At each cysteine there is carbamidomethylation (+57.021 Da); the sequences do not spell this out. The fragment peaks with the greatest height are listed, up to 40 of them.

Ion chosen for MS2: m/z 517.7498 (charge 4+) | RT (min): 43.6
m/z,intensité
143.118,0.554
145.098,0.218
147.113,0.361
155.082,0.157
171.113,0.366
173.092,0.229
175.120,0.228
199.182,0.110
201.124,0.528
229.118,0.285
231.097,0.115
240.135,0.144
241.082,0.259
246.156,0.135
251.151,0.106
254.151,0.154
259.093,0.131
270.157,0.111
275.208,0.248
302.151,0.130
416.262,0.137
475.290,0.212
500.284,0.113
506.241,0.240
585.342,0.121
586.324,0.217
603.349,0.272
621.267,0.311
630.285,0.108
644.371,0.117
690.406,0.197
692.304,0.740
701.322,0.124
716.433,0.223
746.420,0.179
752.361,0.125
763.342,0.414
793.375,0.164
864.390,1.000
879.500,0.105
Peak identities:
147.11: y1
275.21: y2
475.29: y4
603.35: y5
716.43: y6
879.50: y7
229.12: b2
585.34: y5-H2O
586.32: y5-NH3
201.12: a2
Suggested sequence: VEEEEERCQYLQAEKK
Confidence: 0.90
Other contenders: -
Molecular formula: C86H138N24O33S
Calculated mass: 2066.9579 Da
Precursor error: +5.9 ppm
Matched intensity: 27%
Bonds covered: 7 of 15
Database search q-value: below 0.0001
Measured neutral mass: 2066.970 Da
Order not shown by the fragments: V1-E2, E3-Q9, A13-E14

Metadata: Source organism: Mus musculus. Sample conditions: material: whole brain lysate immunoprecipitate; treatment: anti-Gαo IP, GTPγS; dose: 100 µM nucleotide; extract: gel plug in-gel tryptic digest. Proteins were digested with trypsin. Source instrument: Q Exactive Plus.